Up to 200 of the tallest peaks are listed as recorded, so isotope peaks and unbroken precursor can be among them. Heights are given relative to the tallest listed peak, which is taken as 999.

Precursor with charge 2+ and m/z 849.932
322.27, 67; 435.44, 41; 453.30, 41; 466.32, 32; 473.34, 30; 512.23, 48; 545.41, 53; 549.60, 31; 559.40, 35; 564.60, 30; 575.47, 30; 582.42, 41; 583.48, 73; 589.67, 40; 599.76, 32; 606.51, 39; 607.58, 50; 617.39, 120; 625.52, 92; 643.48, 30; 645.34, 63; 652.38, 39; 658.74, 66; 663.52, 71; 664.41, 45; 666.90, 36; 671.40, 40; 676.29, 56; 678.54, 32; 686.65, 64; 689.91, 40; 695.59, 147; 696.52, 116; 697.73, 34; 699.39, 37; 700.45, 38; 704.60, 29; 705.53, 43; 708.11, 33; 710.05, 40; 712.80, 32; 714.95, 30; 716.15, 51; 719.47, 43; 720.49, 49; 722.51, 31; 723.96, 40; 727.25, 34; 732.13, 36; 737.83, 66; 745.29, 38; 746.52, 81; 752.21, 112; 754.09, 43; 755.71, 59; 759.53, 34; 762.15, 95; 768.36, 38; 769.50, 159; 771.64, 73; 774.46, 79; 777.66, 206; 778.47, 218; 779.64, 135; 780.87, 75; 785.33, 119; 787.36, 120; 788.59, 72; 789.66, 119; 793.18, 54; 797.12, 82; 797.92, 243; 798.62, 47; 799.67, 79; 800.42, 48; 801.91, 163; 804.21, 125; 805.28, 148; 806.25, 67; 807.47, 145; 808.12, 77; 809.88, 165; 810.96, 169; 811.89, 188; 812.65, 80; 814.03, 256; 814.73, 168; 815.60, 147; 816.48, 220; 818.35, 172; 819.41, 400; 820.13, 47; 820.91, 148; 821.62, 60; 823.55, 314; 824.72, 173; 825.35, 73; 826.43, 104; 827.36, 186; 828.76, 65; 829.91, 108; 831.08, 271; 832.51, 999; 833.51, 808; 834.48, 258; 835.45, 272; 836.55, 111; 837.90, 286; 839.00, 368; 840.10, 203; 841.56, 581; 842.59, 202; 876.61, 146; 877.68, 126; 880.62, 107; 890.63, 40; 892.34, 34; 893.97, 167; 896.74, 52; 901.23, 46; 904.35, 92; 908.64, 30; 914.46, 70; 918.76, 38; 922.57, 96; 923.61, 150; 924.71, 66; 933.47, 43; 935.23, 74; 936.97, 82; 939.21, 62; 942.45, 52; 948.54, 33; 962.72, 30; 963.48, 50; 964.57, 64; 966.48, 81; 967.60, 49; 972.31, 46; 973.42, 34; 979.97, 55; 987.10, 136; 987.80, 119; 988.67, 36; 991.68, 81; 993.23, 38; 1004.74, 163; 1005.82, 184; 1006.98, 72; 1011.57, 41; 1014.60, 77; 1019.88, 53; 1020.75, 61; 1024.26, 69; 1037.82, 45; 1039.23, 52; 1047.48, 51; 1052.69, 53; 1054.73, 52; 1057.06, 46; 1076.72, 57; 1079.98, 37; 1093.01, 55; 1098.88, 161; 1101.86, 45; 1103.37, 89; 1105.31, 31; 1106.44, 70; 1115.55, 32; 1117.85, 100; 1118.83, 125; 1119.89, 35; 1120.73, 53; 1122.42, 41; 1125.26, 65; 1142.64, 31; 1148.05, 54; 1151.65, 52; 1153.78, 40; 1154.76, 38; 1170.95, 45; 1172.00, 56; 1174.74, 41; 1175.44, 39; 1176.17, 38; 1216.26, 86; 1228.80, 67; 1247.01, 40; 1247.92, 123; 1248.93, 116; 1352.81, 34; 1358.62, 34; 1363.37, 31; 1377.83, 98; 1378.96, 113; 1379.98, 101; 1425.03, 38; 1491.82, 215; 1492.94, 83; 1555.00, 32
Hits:
1) AHLMEIQVNGGTTAEK (probable)
Calculated monoisotopic mass: 1697.8407 Da | Matched intensity: 6% | Backbone bonds with an ion: 6 of 15 | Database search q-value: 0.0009
Fragment matches: 322.27 b3, 453.30 b4, 695.59 b6, 823.55 b7, 824.72 b7 iso1, 876.61 y9, 922.57 b8, 1352.81 b13, 1377.83 y13

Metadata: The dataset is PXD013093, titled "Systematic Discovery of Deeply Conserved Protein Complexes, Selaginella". The sample was taken from Selaginella moellendorffii. Recorded for this sample: run type: fraction series; material: green tissue; extract: native protein extract, size exclusion chromatography; fraction: SEC fraction 04. The digest was prepared with trypsin. Note that the instrument was Orbitrap Fusion Lumos. Low-resolution MS/MS; allow 0.5 m/z on fragment masses.